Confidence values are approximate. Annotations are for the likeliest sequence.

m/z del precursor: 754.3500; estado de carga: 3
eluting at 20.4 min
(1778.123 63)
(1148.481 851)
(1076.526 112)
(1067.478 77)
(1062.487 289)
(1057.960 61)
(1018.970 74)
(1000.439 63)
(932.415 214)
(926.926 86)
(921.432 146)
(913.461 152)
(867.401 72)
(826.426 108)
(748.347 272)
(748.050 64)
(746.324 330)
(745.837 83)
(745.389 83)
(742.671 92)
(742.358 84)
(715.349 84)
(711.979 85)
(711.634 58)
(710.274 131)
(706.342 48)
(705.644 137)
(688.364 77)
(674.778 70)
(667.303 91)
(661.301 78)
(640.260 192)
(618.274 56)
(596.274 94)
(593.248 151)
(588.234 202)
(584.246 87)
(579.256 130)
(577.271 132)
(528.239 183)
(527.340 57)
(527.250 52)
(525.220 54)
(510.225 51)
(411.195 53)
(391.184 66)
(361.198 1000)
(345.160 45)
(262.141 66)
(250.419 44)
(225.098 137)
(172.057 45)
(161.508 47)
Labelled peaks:
m/z 262.14: y2 +DK
m/z 391.18: y3 +E
m/z 528.24: y4 +H
m/z 826.43: y7 +GLK
m/z 913.46: y8 +S
m/z 1076.53: y9 +Y
m/z 1018.97: y18^2
m/z 1062.49: y19^2 +S
m/z 225.10: b2 +HS
m/z 593.25: b11^2
m/z 674.78: b12^2 +Y
m/z 867.40: b16^2
m/z 1000.44: b18^2 +HE
m/z 1057.96: b19^2 +D
m/z 510.23: y4-H2O
m/z 715.35: y12-H2O^2
m/z 710.27: b7-NH3
m/z 584.25: b11-H2O^2
m/z 926.93: b17-H2O^2
m/z 748.35: parent-H2O^3
First choice: HSGSDRSSFSHYSGLKHEDK
Confidence: good
Elemental formula: C95H141N31O34
Intensity explained: 32%
Bond coverage: 9 of 19
Organism: Mus musculus
Residues the ladder does not order: G3-H11, G14-K16
Probable co-eluting peptide: NRDSDKTDTDWR/2 at m/z 754.84, with y2 361.20, y4 577.27, b5 588.23, y7 921.43, b10 1148.48

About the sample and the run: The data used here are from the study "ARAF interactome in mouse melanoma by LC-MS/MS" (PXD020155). Derived from Mus musculus. Sample details: strain: NRAS-mutated mouse melanoma cells; material: cultured melanoma cells; medium: HAM F-12 with 10% fetal bovine serum; extract: anti-ARAF immunoprecipitation, on-bead tryptic digest. The sample was digested using trypsin. These are HCD spectra acquired on Q Exactive HF-X.